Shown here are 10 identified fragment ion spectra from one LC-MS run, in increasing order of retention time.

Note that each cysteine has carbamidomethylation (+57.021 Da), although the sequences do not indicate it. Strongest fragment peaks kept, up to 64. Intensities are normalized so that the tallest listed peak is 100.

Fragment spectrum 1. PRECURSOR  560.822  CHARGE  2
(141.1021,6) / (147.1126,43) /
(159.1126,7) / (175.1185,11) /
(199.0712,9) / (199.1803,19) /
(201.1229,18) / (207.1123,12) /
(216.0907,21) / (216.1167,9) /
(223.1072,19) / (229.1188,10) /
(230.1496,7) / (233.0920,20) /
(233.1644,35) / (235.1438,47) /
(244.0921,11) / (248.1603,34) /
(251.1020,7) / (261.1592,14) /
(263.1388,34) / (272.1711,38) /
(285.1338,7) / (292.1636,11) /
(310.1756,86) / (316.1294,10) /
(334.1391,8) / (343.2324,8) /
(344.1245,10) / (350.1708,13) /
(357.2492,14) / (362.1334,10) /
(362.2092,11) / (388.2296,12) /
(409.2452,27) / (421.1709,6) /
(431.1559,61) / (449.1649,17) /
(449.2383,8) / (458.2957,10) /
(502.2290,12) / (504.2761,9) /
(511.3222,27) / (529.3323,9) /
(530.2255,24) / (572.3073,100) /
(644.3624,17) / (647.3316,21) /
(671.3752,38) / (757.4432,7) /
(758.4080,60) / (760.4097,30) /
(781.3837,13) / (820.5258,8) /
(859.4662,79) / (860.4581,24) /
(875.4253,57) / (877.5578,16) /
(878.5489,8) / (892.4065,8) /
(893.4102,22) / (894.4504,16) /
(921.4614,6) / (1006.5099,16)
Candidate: DQGPLVPAPVK (strong)
Taxon: Bos taurus
Precursor neutral mass: 1119.629 Da
Fragment assignments:
y1+	147.1126
y3+	343.2324
y5+	511.3222
y8+	820.5258
b2+	244.0921

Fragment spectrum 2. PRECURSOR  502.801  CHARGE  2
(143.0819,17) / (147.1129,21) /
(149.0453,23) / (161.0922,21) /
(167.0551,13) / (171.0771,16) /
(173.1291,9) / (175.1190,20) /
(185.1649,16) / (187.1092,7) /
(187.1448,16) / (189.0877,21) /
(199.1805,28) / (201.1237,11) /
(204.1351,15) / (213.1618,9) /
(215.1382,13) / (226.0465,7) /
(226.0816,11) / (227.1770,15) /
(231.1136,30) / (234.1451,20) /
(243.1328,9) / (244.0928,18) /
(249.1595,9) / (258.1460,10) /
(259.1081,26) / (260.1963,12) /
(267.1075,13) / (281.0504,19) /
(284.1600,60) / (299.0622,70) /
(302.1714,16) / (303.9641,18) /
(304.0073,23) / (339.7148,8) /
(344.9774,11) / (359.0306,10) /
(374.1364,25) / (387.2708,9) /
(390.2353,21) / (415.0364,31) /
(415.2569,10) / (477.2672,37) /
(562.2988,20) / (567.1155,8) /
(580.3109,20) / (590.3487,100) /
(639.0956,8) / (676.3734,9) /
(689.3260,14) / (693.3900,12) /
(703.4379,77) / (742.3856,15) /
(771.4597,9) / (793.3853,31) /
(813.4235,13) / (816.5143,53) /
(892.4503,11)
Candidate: STLIISGVSK (strong)
Precursor neutral mass: 1003.587 Da
Fragment assignments:
y1+	147.1129
y2+	234.1451
y4+	390.2353
y5+	477.2672
y6+	590.3487
y7+	703.4379
y8+	816.5143
b2+	189.0877
b3+	302.1714
b4+	415.2569
b8+	771.4597
b2-H2O+	171.0771
b3-H2O+	284.1600
a2+	161.0922
internal-ISG	258.1460

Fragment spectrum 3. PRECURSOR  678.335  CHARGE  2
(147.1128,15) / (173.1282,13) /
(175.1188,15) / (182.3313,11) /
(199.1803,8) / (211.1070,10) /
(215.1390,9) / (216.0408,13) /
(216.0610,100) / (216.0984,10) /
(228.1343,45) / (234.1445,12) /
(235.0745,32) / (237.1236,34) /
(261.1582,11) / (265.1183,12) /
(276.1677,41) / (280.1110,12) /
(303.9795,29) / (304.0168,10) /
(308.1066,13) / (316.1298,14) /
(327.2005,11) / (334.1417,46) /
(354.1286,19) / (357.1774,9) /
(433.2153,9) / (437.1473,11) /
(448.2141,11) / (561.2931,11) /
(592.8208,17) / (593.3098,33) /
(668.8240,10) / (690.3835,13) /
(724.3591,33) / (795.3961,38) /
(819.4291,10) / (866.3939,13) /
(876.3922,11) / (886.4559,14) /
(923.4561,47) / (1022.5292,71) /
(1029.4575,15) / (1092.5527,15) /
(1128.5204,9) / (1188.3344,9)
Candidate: M(ox)SVVQAYIGDTR (very strong)
Taxon: Bos taurus
Precursor neutral mass: 1354.655 Da
Fragment assignments:
y1+	175.1188
y2+	276.1677
y4+	448.2141
y5+	561.2931
y6+	724.3591
y7+	795.3961
y8+	923.4561
y9+	1022.5292
b2+	235.0745
b3+	334.1417
b4+	433.2153
b3-H2O+	316.1298
internal-VVQ	327.2005

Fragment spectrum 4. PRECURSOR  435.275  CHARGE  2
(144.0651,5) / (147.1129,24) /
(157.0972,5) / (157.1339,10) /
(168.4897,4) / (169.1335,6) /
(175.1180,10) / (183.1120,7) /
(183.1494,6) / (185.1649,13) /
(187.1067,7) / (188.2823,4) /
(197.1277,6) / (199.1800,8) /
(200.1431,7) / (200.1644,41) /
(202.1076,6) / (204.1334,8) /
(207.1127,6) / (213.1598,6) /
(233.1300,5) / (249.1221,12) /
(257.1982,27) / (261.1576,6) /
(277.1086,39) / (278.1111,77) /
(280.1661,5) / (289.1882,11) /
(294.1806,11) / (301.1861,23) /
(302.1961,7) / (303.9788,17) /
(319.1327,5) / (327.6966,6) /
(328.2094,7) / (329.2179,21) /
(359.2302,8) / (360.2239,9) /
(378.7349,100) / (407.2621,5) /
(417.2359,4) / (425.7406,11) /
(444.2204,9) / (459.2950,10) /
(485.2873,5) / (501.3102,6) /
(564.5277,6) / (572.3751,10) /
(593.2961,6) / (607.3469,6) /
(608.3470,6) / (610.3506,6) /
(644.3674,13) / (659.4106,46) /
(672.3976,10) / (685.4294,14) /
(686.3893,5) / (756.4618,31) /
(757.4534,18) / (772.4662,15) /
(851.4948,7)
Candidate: IPSLVNVK (very strong)
Taxon: Bos taurus
Precursor neutral mass: 868.535 Da
Fragment assignments:
y1+	147.1129
y3+	360.2239
y4+	459.2950
y5+	572.3751
y6+	659.4106
y7+	756.4618
y7++	378.7349
b3-H2O+	280.1661
b6-NH3+	607.3469
a2+	183.1494

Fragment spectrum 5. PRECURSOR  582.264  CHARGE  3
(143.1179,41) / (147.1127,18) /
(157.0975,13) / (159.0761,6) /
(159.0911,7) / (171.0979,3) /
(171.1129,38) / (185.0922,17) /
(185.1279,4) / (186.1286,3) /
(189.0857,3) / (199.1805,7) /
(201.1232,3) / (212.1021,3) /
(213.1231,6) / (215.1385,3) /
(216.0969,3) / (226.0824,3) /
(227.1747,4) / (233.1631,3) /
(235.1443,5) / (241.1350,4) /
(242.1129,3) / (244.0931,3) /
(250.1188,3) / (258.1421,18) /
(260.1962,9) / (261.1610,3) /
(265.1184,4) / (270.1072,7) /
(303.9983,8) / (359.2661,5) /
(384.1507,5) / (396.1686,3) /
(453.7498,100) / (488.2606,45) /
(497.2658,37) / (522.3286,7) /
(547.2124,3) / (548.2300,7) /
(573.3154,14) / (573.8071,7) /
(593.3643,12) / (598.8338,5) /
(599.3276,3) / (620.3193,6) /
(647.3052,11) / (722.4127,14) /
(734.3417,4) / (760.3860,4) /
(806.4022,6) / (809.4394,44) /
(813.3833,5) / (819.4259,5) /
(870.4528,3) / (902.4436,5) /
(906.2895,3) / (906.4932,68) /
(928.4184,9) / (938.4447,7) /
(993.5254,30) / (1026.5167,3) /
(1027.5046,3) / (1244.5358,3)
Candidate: WVSQCGVDWEDHVK (strong)
Taxon: Bos taurus
Precursor neutral mass: 1743.770 Da
Fragment assignments:
y1+	147.1127
y6+	813.3833
y7+	928.4184
y10+	1244.5358
Imm-W	159.0911
Likely also present: GLSPSEAYVLK (2+), giving b2+ 171.1129, y2+ 260.1962, y3+ 359.2661, y4+ 522.3286, y5+ 593.3643, y6+ 722.4127, y7+ 809.4394, y8+ 906.4932, y9+ 993.5254

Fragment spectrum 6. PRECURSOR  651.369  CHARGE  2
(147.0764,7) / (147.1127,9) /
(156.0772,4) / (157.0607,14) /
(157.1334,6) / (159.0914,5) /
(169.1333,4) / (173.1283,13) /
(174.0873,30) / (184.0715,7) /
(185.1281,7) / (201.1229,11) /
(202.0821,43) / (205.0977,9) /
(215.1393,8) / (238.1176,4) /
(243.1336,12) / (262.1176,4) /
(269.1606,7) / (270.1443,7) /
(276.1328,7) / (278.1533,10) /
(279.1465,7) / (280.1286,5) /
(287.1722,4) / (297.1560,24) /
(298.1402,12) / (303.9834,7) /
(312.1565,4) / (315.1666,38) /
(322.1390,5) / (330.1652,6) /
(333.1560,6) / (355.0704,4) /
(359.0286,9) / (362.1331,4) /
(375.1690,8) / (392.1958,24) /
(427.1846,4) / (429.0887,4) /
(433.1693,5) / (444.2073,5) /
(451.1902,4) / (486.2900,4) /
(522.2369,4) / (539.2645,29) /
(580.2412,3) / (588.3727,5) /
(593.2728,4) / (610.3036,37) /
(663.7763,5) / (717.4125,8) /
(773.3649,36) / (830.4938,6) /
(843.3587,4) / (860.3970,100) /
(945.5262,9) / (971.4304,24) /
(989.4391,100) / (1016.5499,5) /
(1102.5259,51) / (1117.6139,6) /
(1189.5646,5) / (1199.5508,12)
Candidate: IATADIEGSALLK (strong)
Taxon: Bos taurus
Precursor neutral mass: 1300.723 Da
Fragment assignments:
y1+	147.1127
y6+	588.3727
y7+	717.4125
y8+	830.4938
y9+	945.5262
y10+	1016.5499
y11+	1117.6139
b2+	185.1281
a2+	157.1334
Likely also present: NSLESYAFNMK (2+), giving b2+ 202.0821, y2+ 278.1533, b3+ 315.1666, y3+ 392.1958, b4+ 444.2073, y4+ 539.2645, y5+ 610.3036, y6+ 773.3649, y7+ 860.3970, y8+ 989.4391, y9+ 1102.5259

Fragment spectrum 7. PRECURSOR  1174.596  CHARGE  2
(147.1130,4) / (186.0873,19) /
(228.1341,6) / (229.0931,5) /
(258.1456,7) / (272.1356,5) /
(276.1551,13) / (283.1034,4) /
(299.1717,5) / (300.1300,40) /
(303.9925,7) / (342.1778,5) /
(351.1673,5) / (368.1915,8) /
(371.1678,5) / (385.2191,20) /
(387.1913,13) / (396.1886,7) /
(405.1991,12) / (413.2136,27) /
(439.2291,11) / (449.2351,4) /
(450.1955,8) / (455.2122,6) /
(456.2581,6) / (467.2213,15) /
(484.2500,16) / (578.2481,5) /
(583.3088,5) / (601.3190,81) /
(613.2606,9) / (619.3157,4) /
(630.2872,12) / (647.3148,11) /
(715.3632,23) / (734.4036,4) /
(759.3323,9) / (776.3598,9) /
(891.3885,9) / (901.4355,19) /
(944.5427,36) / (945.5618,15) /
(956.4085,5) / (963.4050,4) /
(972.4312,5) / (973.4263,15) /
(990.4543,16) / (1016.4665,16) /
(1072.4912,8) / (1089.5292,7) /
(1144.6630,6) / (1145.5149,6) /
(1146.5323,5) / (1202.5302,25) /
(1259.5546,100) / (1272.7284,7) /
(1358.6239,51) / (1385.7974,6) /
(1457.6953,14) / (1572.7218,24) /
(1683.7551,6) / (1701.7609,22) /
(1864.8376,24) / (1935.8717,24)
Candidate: TDSTVSENEIQSIPITAISSGAK (strong)
Taxon: Bos taurus
Precursor neutral mass: 2347.177 Da
Fragment assignments:
y1+	147.1130
y5+	449.2351
y8+	734.4036
y10+	944.5427
y12+	1144.6630
y13+	1272.7284
y14+	1385.7974
b9+	963.4050
y3-NH3+	258.1456
Likely also present: ANNIAYEDVVGGEDWNPVEEK (2+), giving b2+ 186.0873, y2+ 276.1551, b3+ 300.1300, y3+ 405.1991, b4+ 413.2136, b5+ 484.2500, y5+ 601.3190, b6+ 647.3148, y6+ 715.3632, b7+ 776.3598, b8+ 891.3885, b9+ 990.4543, y8+ 1016.4665, b10+ 1089.5292, y9+ 1145.5149, y10+ 1202.5302, y11+ 1259.5546, y12+ 1358.6239, y13+ 1457.6953, y14+ 1572.7218, y15+ 1701.7609, y16+ 1864.8376, y17+ 1935.8717

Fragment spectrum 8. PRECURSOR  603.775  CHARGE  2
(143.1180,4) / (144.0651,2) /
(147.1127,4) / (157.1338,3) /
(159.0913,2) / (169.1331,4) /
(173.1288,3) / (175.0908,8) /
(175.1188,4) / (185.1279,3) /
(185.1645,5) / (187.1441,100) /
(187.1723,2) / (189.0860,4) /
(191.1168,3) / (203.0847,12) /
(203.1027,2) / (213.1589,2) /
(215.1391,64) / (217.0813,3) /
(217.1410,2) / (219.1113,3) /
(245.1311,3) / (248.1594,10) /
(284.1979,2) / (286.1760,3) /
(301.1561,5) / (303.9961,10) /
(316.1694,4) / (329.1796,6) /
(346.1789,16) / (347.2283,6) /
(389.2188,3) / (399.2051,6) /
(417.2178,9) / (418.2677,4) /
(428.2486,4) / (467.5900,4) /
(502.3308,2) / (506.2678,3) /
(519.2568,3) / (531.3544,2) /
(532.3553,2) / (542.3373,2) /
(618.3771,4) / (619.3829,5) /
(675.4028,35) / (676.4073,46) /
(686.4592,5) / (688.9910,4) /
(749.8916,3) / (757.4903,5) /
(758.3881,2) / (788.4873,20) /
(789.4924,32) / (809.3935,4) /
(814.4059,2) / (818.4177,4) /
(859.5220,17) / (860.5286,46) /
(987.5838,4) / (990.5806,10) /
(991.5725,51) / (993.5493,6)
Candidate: DTGDWLGEWK (strong)
Taxon: Bos taurus
Precursor neutral mass: 1205.535 Da
Fragment assignments:
y1+	147.1127
y4+	519.2568
y6+	818.4177
b2+	217.0813
y2-NH3+	316.1694
a2+	189.0860
Imm-W	159.0913
Likely also present: TLMALGSLAVTK (2+), giving b2+ 215.1391, y2+ 248.1594, b3+ 346.1789, y3+ 347.2283, b4+ 417.2178, y4+ 418.2677, y7+ 675.4028, y8+ 788.4873, y9+ 859.5220

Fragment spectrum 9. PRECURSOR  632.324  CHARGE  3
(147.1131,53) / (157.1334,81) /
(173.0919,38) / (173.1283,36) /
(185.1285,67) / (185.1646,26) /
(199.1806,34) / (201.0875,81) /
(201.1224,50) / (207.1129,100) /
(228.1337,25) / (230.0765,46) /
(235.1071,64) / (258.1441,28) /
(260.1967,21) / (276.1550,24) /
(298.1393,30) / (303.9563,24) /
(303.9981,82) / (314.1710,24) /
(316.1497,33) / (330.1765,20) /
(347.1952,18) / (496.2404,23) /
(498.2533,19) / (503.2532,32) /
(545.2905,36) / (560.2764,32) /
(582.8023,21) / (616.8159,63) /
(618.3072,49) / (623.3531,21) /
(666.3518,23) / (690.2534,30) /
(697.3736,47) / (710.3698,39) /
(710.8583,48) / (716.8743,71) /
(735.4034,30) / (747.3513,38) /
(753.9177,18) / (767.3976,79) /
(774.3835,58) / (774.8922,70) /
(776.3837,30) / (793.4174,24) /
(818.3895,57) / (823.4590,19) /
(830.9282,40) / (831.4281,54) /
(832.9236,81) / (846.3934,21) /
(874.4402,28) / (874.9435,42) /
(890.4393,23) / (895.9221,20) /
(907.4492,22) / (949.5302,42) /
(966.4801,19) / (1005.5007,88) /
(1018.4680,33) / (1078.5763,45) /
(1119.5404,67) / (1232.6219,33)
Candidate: FSLDTVINPDDRVFEK (very strong)
Taxon: Bos taurus
Precursor neutral mass: 1893.950 Da
Fragment assignments:
y1+	147.1131
y2+	276.1550
y6+	793.4174
y8+	1005.5007
y8++	503.2532
y9+	1119.5404
y9++	560.2764
y10+	1232.6219
y10++	616.8159
y11++	666.3518
y12++	716.8743
y13++	774.3835
y14++	830.9282
y15++	874.4402
b2+	235.1071
y2-H2O+	258.1441
y6-NH3+	776.3837
y7-H2O+	890.4393
b3-H2O+	330.1765
a2+	207.1129
internal-SLD-H2O	298.1393
internal-SLD	316.1497
y13++ 13C	774.8922
y14++ 13C	831.4281
y15++ 13C	874.9435
Likely also present: ALETLNFDVIK (2+), giving b2+ 185.1285, y2+ 260.1967, b3+ 314.1710, y6+ 735.4034, y8+ 949.5302, y9+ 1078.5763

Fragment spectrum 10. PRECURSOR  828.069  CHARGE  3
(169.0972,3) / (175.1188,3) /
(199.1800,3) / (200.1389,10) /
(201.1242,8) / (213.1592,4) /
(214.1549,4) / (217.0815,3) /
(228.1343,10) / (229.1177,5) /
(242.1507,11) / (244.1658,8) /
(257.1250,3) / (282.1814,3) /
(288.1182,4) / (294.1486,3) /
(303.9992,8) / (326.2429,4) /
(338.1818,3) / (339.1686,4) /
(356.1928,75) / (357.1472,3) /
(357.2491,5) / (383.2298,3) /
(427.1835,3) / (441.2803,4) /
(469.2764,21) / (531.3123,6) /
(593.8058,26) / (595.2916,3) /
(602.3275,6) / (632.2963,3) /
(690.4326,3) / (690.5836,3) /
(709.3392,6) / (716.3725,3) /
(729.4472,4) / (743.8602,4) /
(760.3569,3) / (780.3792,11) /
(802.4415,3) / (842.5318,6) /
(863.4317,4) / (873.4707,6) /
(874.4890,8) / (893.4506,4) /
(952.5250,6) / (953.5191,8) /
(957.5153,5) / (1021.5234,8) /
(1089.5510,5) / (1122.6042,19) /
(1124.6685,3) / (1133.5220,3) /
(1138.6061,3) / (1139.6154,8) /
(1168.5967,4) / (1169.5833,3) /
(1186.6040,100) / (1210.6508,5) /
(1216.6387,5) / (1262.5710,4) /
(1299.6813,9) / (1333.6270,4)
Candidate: LPEFGHFASFEAQGALANMAVM(ox)K (strong); else LPEFGHFASFEAQGALANM(ox)AVMK (very weak)
Localization is not certain.
Precursor neutral mass: 2481.185 Da
Fragment assignments for the first candidate:
y2+	294.1486
y5+	595.2916
y6+	709.3392
y7+	780.3792
y8+	893.4506
y10+	1021.5234
b10+	1133.5220
b11+	1262.5710
b12+	1333.6270
y7-CH4SO+	716.3725
y10-CH4SO+	957.5153
Likely also present: NLQIPPEDLIDM(ox)LK (2+), giving b2+ 228.1343, b3+ 356.1928, b4+ 469.2764, y9+ 1089.5510, y10+ 1186.6040, y11+ 1299.6813

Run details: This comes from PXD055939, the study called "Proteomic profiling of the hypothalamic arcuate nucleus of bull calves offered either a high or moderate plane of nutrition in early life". The biological source of the sample is Bos taurus. Proteolysis was carried out with trypsin. Fragmentation was carried out by HCD, with Q Exactive HF as the instrument.